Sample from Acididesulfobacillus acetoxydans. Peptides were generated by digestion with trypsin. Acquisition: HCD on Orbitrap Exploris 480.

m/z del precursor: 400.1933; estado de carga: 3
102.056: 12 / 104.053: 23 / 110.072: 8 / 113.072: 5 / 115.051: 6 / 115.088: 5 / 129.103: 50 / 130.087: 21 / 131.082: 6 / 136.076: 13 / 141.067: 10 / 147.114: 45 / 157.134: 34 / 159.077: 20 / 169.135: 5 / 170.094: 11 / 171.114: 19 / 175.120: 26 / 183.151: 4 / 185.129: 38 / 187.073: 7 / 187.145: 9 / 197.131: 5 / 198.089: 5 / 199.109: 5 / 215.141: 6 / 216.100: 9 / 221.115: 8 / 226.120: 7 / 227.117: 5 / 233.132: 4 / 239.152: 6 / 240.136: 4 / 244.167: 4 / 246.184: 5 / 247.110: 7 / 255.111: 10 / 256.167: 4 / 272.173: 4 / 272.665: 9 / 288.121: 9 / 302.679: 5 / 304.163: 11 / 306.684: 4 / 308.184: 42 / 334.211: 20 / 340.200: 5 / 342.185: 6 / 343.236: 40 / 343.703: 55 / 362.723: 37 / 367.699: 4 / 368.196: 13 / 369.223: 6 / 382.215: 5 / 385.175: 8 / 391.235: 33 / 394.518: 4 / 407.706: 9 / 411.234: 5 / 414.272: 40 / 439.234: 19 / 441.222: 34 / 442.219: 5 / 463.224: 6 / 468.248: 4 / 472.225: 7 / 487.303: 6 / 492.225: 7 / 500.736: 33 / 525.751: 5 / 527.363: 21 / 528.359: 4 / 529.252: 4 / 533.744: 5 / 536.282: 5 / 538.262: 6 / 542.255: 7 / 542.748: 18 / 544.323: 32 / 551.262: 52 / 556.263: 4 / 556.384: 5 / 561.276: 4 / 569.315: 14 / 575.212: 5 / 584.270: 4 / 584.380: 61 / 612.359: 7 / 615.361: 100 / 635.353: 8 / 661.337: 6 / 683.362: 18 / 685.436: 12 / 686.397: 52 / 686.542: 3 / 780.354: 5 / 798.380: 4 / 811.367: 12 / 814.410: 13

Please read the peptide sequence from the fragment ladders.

Taking the precursor at m/z 400.1933 with its charge of 3+, we get a neutral mass of 1197.558 Da.

y ladder, read from the C-terminal end, beginning with water plus a proton (19.018):
y1 175.120: +156.102 = R
y2 304.163: +129.043 = E
y3 441.222: +137.059 = H
y4 569.315: +128.093 = K
y5 683.362: +114.047 = N
y6 814.410: +131.048 = M
Remaining mass between the last y ion and MH+: 384.16 = an open gap

b series, N-terminal residue first, counted from a proton (1.007):
b2 199.109: +198.102 = possibly P + T
b ion 385.175: +186.066 = possibly W, or A + D, or E + G

Partial sequence: <198.102><186.066>MNKHER.

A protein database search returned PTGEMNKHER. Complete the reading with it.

198.102 = PT (calculated 198.100)
186.066 = GE (calculated 186.064)
Its calculated mass is 1197.556 Da, and the precursor gives 1197.558.

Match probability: 0.99
Interpreted peaks: {"immonium E": 102.06, "immonium M": 104.05, "immonium H": 110.07, "a2": 171.11, "y1": 175.12, "b2": 199.11, "y3++": 221.12, "TGE internal": 288.12, "y2": 304.16, "y5++": 342.19, "b4": 385.18, "prec-NH3+++": 394.52, "y6++": 407.71, "y3": 441.22, "y7-H2O++": 463.22, "y7++": 472.23, "y8-NH3++": 492.23, "y8++": 500.74, "y9-H2O++": 542.26, "y9-NH3++": 542.75, "y9++": 551.26, "y4": 569.32, "y5": 683.36, "y6": 814.41}